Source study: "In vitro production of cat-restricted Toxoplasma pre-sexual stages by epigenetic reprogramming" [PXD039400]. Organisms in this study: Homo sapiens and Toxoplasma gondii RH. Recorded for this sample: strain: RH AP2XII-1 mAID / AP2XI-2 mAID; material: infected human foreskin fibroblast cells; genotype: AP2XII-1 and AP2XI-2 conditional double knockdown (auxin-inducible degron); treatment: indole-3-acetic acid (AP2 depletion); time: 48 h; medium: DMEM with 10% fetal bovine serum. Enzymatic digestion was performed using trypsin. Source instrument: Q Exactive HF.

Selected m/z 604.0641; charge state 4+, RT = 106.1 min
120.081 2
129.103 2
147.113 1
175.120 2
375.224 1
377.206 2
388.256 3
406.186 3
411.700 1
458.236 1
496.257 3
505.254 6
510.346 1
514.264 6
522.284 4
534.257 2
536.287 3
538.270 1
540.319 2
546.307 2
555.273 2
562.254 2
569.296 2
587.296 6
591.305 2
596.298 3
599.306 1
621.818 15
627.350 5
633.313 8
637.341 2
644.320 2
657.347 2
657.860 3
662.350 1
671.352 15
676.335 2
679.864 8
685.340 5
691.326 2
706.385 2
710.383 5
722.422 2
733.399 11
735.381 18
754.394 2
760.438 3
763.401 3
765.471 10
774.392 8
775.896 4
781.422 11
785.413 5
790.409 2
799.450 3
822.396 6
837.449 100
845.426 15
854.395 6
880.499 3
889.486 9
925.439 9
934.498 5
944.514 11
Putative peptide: (-17.03)-QLLLDRDPHGNVQVAM(+15.99)IHTEK
Confidence in the match: high, 99%
Theoretical neutral mass: 2412.2220 Da; Intensity explained: 61%; Cleavages seen: 13 of 20; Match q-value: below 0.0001; Source protein: Pyrophosphate--fructose 6-phosphate 1-phosphotransferase (BN1205_067980, B9Q857); Position in protein: 418-438; Precursor neutral mass: 2412.227 Da; Order taken from the database: Q1-R6, G10-N11, T19-E20
Fragment matches:
129.103	y1-18
147.113	y1
377.206	y3
406.186	internal PHGN
496.257	y4-18
505.254	internal PHGNV
514.264	y4
536.287	b9^2
621.818	b11^2
627.350	y5
633.313	internal PHGNVQ
662.350	b12-18^2
671.352	b12^2
710.383	y6-64
722.422	b6
735.381	b13^2
774.392	y6
781.422	y7-64
837.449	b7
845.426	y7
934.498	b8